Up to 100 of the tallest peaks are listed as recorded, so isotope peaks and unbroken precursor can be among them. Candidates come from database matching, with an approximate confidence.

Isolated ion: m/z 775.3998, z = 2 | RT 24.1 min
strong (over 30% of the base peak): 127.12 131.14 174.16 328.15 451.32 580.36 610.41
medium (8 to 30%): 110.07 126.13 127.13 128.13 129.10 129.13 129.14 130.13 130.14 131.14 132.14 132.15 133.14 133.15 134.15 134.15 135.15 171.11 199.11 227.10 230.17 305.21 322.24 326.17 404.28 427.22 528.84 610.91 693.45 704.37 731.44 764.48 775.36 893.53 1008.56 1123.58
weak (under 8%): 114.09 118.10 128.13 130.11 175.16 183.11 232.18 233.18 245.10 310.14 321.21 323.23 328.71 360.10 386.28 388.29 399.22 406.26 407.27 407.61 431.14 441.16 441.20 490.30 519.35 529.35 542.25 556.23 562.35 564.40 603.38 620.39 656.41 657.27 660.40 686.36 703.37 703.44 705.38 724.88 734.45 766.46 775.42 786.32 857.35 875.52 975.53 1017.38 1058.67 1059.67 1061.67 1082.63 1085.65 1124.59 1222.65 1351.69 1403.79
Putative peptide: TPEVDDEALEK(tmtpro)
Probability: 99%
Calculated monoisotopic mass: 1548.7844 Da | Precursor mass error: +0.4 ppm | Intensity explained: 64%
Fragment ions: 126.13 tag reporter, 127.12 tag reporter, 127.13 tag reporter, 128.13 tag reporter, 128.13 tag reporter, 129.13 tag reporter, 129.14 tag reporter, 130.13 tag reporter, 130.14 tag reporter, 131.14 tag reporter, 131.14 tag reporter, 132.14 tag reporter, 132.15 tag reporter, 133.14 tag reporter, 133.15 tag reporter, 134.15 tag reporter, 134.15 tag reporter, 135.15 tag reporter, 171.11 a2, 199.11 b2, 305.21 whole tag, 310.14 b3-18, 326.17 int(PEV), 328.15 b3, 360.10 int(DDE), 399.22 a4, 427.22 b4, 431.14 int(DDEA), 441.20 int(PEVD), 451.32 y1, 542.25 b5, 556.23 int(PEVDD), 562.35 y2-18, 580.36 y2, 657.27 b6, 693.45 y3, 724.88 y10(2+), 764.48 y4, 786.32 b7, 857.35 b8, 875.52 y5-18, 893.53 y5, 1008.56 y6, 1123.58 y7, 1124.59 y7+i, 1222.65 y8, 1351.69 y9

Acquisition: Organism: Mus musculus. Enzyme: trypsin. Frag. method: HCD.